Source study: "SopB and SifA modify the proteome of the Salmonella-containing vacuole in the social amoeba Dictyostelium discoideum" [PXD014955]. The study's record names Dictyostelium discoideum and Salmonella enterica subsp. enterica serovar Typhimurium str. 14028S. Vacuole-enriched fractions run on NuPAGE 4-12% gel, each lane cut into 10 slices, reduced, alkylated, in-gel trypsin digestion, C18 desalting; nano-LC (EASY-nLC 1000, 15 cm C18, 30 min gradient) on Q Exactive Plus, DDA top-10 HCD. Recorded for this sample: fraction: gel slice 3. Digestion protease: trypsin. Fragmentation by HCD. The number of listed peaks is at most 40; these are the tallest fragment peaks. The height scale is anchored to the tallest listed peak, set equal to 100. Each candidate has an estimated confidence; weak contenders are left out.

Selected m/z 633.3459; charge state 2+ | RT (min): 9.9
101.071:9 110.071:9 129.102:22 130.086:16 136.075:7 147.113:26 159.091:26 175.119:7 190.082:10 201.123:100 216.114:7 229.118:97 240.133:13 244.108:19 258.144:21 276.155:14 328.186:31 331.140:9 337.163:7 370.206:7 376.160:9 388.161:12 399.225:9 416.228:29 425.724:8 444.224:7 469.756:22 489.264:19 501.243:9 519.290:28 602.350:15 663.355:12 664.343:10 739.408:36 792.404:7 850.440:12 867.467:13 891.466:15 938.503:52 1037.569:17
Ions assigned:
  147.113 y1 +K
  276.155 y2 +E
  489.264 y4 +NV
  602.350 y5 +L
  739.408 y6 +H
  370.206 y6^2+
  867.467 y7 +Q
  938.503 y8 +A
  469.756 y8^2+
  1037.569 y9 +V
  519.290 y9^2+
  229.118 b2 +DL
  328.186 b3 +V
  399.225 b4 +A
  664.343 b6 +QH
  891.466 b8 +LN
  129.102 y1-H2O
  130.086 y1-NH3
  258.144 y2-H2O
  850.440 y7-NH3
  425.724 y7-NH3^2+
  201.123 a2
  337.163 internal AQH
  101.071 imm. Q
  110.071 imm. H
What it could be:
- DLVAQHLNVEK [0.99]
Formula: C55H92N16O18
Error: -0.2 ppm
Intensity explained: 77%